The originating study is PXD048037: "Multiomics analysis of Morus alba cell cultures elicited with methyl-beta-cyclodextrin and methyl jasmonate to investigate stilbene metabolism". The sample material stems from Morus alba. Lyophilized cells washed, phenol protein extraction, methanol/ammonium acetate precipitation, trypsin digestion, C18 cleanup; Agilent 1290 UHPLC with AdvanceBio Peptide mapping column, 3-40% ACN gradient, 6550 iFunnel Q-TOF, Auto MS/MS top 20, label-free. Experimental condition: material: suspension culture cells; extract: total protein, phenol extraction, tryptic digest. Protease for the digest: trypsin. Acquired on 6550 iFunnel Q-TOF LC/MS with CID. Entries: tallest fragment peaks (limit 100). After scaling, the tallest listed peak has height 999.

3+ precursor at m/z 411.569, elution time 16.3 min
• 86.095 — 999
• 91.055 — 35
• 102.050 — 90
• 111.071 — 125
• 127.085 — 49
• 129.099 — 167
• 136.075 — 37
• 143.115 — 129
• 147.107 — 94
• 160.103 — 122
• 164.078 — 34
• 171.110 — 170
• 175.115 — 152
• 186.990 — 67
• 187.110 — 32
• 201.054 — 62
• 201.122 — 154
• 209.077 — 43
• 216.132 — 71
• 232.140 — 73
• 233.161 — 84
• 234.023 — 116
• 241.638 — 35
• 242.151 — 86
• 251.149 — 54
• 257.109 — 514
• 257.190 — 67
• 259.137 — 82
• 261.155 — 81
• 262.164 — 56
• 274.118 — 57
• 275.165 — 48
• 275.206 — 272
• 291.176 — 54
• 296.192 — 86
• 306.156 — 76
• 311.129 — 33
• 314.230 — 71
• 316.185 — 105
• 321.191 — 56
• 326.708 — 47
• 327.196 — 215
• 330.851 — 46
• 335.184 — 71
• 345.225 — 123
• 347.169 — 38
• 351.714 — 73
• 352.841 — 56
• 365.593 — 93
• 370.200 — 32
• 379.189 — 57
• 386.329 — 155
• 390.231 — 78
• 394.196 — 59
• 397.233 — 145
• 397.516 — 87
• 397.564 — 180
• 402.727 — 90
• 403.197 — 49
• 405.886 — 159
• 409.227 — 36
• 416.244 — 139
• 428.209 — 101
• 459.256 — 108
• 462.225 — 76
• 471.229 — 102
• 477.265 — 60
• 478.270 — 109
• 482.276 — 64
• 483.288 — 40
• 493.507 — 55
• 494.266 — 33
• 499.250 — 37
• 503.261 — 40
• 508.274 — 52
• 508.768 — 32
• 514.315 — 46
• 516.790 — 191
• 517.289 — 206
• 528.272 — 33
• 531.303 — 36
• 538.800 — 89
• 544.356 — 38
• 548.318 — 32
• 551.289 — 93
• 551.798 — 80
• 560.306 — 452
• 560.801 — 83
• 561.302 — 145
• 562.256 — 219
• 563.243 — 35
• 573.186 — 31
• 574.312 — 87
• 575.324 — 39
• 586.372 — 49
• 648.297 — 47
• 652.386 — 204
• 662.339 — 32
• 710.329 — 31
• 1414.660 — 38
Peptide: no confident match
Measured neutral mass: 1231.685 Da